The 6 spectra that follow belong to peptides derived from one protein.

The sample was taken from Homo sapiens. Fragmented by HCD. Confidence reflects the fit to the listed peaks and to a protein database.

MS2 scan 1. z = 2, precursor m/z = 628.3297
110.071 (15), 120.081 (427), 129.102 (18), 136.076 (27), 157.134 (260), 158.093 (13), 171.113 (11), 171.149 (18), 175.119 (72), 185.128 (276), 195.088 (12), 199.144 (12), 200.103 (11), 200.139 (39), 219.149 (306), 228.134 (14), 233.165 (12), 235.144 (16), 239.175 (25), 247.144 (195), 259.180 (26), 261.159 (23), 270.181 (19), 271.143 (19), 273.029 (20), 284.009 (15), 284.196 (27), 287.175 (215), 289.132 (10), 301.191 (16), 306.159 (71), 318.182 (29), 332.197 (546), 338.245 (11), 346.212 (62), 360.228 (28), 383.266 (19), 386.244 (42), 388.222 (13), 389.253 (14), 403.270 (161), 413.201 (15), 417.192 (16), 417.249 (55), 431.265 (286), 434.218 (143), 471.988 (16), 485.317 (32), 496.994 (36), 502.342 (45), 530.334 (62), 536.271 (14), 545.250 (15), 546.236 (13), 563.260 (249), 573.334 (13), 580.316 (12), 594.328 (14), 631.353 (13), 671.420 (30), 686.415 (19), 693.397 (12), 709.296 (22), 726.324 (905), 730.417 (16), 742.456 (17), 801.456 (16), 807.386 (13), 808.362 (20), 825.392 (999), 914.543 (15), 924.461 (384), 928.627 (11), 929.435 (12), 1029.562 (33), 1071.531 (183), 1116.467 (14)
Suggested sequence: ALFVVYEQMR (0.99)
Fragment matches: [(825.392, "y6+"), (726.324, "y5+"), (332.197, "b3+"), (120.081, "imm(F)"), (924.461, "y7+"), (219.149, "int. FV-CO"), (431.265, "b4+"), (185.128, "b2+"), (157.134, "a2+"), (563.260, "y4+"), (247.144, "int. FV"), (1071.531, "y8+"), (403.270, "a4+"), (434.218, "y3+"), (175.119, "y1+"), (306.159, "y2+"), (346.212, "int. FVV"), (530.334, "b5+"), (502.342, "a5+"), (360.228, "int. LFV"), (136.076, "imm(Y)"), (261.159, "int. LF"), (709.296, "y5-NH3+"), (808.362, "y6-NH3+"), (171.149, "int. VV-CO"), (417.192, "y3-NH3+"), (413.201, "y6++"), (545.250, "y4-H2O+"), (536.271, "y8++"), (546.236, "y4-NH3+"), (807.386, "y6-H2O+"), (158.093, "y1-NH3+"), (199.144, "int. VV"), (233.165, "int. LF-CO"), (693.397, "b6+"), (289.132, "y2-NH3+")]

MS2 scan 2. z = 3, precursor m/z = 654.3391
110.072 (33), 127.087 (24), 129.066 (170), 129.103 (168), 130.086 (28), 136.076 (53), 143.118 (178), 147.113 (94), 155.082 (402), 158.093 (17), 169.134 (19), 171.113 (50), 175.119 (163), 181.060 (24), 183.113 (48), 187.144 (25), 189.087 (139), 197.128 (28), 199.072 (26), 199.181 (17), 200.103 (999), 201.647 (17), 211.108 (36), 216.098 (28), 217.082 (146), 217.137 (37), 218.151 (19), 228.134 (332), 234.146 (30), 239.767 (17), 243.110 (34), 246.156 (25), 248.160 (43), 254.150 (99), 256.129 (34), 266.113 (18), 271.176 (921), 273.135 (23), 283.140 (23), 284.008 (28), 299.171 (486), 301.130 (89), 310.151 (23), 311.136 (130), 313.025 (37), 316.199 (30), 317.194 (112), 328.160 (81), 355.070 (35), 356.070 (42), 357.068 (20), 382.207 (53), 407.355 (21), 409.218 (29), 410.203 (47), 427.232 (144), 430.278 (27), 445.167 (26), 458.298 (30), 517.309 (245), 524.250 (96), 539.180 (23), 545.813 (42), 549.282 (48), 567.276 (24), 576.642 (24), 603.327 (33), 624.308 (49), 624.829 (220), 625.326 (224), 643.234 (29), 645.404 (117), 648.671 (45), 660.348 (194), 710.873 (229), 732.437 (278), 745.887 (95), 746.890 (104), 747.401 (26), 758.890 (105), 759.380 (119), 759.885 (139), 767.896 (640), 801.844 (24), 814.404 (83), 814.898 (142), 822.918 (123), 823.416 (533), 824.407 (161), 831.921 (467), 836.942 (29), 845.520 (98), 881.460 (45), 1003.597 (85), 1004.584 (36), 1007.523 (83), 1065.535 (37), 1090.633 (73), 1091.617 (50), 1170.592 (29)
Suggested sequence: AGAVQNTNDSSALSKRSLAA (0.99)
Fragment matches: [(200.103, "b3+"), (271.176, "a4+"), (767.896, "y15++"), (823.416, "y16-NH3++"), (299.171, "b4+"), (831.921, "y16++"), (228.134, "int. VQ"), (732.437, "y7+"), (517.309, "y5+"), (710.873, "y14++"), (660.348, "y13++"), (143.118, "int. AV-CO"), (129.066, "b2+"), (427.232, "b5+"), (759.885, "y15-NH3++ iso1"), (822.918, "y16-H2O++"), (759.380, "y15-NH3++"), (645.404, "y6+"), (758.890, "y15-H2O++"), (845.520, "y8+"), (524.250, "b6-NH3+"), (1003.597, "y10+"), (171.113, "int. AV"), (624.308, "b7-H2O+"), (410.203, "b5-NH3+"), (648.671, "precursor-NH3+++"), (881.460, "y17++"), (545.813, "y11++"), (243.110, "int. QN"), (603.327, "y12++"), (409.218, "b5-H2O+"), (216.098, "int. NT"), (445.167, "int. NTND")]

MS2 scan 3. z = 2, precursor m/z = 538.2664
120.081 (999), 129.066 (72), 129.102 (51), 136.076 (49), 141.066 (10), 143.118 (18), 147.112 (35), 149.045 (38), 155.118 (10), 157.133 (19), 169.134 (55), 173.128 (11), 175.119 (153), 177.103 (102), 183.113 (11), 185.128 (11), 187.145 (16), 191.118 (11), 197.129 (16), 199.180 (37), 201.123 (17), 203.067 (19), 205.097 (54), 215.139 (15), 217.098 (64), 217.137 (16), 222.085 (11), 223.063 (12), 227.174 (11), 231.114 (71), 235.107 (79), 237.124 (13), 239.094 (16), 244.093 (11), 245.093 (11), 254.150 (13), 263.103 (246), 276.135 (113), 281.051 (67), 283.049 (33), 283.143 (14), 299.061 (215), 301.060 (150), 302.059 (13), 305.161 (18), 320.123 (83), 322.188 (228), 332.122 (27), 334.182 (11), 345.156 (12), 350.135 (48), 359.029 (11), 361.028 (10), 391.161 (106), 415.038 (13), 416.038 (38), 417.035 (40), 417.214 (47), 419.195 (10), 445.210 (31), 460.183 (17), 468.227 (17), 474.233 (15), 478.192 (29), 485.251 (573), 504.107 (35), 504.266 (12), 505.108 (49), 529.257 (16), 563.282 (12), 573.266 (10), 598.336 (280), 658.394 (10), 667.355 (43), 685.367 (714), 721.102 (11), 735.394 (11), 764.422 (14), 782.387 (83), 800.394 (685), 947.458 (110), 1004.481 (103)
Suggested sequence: AGFDSLYFR (0.99)
Fragment matches: [(120.081, "imm(F)"), (685.367, "y5+"), (800.394, "y6+"), (485.251, "y3+"), (598.336, "y4+"), (263.103, "int. FD"), (322.188, "y2+"), (175.119, "y1+"), (276.135, "b3+"), (947.458, "y7+"), (391.161, "b4+"), (1004.481, "y8+"), (177.103, "int. GF-CO"), (782.387, "y6-H2O+"), (320.123, "int. GFD"), (235.107, "int. FD-CO"), (129.066, "b2+"), (205.097, "int. GF"), (136.076, "imm(Y)"), (350.135, "int. FDS"), (667.355, "y5-H2O+"), (478.192, "b5+"), (332.122, "int. FDS-H2O"), (203.067, "int. DS"), (305.161, "y2-NH3+"), (460.183, "b5-H2O+"), (201.123, "int. SL"), (468.227, "y3-NH3+"), (529.257, "precursor-H2O++"), (474.233, "y7++"), (334.182, "y5-H2O++"), (183.113, "int. SL-H2O"), (173.128, "int. SL-CO"), (573.266, "b6-H2O+")]

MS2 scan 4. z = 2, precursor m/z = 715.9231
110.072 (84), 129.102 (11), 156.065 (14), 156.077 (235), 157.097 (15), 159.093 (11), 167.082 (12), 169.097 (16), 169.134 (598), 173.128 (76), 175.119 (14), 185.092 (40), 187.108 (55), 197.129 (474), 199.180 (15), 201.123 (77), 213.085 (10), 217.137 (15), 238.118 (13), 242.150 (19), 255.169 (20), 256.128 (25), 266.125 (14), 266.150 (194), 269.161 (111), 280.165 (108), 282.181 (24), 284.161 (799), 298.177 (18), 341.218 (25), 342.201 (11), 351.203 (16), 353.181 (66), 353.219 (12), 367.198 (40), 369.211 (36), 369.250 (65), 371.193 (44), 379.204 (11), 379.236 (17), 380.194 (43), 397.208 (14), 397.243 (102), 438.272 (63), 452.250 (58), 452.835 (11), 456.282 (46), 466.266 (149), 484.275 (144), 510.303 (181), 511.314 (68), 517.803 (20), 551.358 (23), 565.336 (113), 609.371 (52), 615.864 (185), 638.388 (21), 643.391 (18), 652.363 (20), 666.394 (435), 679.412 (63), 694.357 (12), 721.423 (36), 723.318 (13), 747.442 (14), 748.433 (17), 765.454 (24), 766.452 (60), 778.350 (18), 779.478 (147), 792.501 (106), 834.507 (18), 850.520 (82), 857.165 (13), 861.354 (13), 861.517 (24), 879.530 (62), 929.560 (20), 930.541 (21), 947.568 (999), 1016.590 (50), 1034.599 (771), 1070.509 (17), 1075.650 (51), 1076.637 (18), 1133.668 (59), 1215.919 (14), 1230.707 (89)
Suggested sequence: LSPVSPALGVLQLH (0.99)
Fragment matches: [(947.568, "y9+"), (284.161, "int. SPV"), (1034.599, "y10+"), (169.134, "int. PV-CO"), (197.129, "int. PV"), (666.394, "y6+"), (156.077, "y1+"), (266.150, "int. SPV-H2O"), (615.864, "y12++"), (510.303, "y4+"), (466.266, "b5-H2O+"), (779.478, "y7+"), (484.275, "b5+"), (565.336, "int. PVSPAL"), (269.161, "y2+"), (280.165, "b3-H2O+"), (397.243, "b4+"), (110.072, "imm(H)"), (850.520, "y8+"), (201.123, "b2+"), (173.128, "a2+"), (369.250, "a4+"), (438.272, "int. PALGV"), (1133.668, "y11+"), (452.250, "int. PVSPA"), (187.108, "int. VS"), (609.371, "y5+"), (1016.590, "y10-H2O+"), (456.282, "a5+"), (371.193, "int. SPVS"), (380.194, "y3-NH3+"), (185.092, "int. SP"), (369.211, "int. SPAL"), (256.128, "int. SPA"), (341.218, "int. VLQ"), (282.181, "int. PAL"), (765.454, "b8+"), (551.358, "int. PALGVL"), (930.541, "y9-NH3+"), (517.803, "y10++"), (652.363, "b7+"), (242.150, "int. LQ"), (298.177, "b3+"), (379.236, "b4-H2O+"), (169.097, "int. PA"), (157.097, "int. GV"), (747.442, "b8-H2O+"), (238.118, "int. SPA-H2O"), (167.082, "int. SP-H2O"), (129.102, "int. GV-CO")]

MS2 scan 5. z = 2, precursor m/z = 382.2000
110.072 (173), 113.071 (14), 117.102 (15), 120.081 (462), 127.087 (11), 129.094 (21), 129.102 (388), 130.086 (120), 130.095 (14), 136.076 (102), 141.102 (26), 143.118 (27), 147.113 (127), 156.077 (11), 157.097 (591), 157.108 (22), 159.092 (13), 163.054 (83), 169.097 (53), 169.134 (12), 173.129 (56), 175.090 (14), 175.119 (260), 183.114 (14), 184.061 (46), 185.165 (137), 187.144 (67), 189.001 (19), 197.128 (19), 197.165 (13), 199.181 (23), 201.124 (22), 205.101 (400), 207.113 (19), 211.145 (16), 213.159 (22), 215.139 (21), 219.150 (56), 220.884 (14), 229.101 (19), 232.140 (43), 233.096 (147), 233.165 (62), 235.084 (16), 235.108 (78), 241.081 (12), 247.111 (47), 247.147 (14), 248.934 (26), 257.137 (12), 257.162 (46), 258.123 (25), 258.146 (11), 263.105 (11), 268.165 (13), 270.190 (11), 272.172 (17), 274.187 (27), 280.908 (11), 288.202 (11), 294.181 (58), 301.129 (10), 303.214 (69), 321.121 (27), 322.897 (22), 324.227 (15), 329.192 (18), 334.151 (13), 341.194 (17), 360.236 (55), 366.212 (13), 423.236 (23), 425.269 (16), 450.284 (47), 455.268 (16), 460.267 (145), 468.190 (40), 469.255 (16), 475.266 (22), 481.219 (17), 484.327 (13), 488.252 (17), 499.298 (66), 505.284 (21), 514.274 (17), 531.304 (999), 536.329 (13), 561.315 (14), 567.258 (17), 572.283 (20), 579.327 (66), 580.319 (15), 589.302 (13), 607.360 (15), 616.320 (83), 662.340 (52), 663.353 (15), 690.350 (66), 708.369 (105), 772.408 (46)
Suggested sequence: TMAWVR (0.98)
Fragment matches: [(531.304, "y4+"), (205.101, "a2+"), (175.119, "y1+"), (233.096, "b2+"), (460.267, "y3+"), (662.340, "y5+"), (257.162, "y2-NH3+"), (274.187, "y2+"), (157.108, "y1-H2O+"), (514.274, "y4-NH3+"), (159.092, "imm(W)")]

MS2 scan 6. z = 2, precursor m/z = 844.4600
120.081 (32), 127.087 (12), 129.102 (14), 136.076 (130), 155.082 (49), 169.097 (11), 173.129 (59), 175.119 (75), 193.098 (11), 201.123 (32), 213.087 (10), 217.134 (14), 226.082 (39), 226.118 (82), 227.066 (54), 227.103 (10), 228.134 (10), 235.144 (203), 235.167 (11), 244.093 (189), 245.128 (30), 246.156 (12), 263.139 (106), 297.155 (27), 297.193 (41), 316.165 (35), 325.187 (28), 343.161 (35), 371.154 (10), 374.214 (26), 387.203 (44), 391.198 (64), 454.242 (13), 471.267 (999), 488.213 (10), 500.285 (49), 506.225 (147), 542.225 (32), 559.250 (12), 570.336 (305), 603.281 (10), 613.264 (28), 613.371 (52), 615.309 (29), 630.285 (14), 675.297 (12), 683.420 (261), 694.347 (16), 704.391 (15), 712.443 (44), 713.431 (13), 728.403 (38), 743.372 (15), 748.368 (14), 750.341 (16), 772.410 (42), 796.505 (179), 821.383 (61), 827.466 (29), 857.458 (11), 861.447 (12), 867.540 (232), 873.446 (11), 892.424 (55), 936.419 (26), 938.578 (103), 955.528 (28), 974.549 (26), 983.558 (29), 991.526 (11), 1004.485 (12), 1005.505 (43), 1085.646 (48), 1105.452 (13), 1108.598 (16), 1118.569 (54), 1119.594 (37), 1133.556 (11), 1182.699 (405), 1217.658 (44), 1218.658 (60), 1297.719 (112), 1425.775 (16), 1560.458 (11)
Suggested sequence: YVQDPFAALLVPGAAR (0.99)
Fragment matches: [(471.267, "y5+"), (1182.699, "y12+"), (570.336, "y6+"), (683.420, "y7+"), (867.540, "y9+"), (235.144, "a2+"), (244.093, "int. QD"), (796.505, "y8+"), (506.225, "b4+"), (136.076, "imm(Y)"), (1297.719, "y13+"), (263.139, "b2+"), (938.578, "y10+"), (226.118, "int. PGA"), (175.119, "y1+"), (391.198, "b3+"), (821.383, "b7+"), (1218.658, "b11+ iso1"), (892.424, "b8+"), (613.371, "int. PFAALL"), (155.082, "int. PG"), (500.285, "int. PFAAL"), (1085.646, "y11+"), (387.203, "int. PFAA"), (1217.658, "b11+"), (1005.505, "b9+"), (343.161, "int. VQD"), (316.165, "int. PFA"), (120.081, "imm(F)"), (245.128, "b2-H2O+"), (325.187, "int. VPGA"), (297.155, "int. PGAA"), (374.214, "y4+"), (1425.775, "y14+"), (750.341, "b6+"), (704.391, "y14-H2O++"), (454.242, "y5-NH3+"), (246.156, "y2+"), (127.087, "int. PG-CO"), (603.281, "b5+"), (228.134, "int. VQ"), (213.087, "int. DP"), (488.213, "b4-H2O+")]

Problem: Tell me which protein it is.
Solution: tRNA wybutosine-synthesizing protein 4 (LCMT2, O60294).

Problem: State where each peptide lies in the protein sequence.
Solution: AGAVQNTNDSSALSKRSLAA (10-29), YVQDPFAALLVPGAAR (32-47), AGFDSLYFR (90-98), ALFVVYEQMR (213-222), LSPVSPALGVLQLH (437-450), TMAWVR (518-523).

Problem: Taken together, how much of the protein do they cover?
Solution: Sequence coverage: 75/686 residues, 11%.